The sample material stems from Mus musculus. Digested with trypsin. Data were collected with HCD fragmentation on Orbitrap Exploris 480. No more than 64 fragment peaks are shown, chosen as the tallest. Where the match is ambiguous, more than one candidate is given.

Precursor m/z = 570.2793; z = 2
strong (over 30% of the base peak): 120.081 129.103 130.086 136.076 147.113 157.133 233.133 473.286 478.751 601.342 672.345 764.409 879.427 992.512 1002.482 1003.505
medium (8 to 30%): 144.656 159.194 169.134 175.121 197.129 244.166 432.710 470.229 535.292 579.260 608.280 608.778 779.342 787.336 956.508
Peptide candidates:
1) M[+15.9949]LDYQGLQR: 99%
Chemical formula: C48H78N14O16S | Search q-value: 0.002 | Protein match: Galactocerebrosidase (Galc, P54818) | Position in protein: 212-220 | Organism: Mus musculus
Peak annotations: 136.076 [imm Y], 175.121 [y1], 197.129 [b2-CH4SO], 233.133 [a2], 473.286 [y4], 601.342 [y5], 764.409 [y6], 879.427 [y7], 992.512 [y8]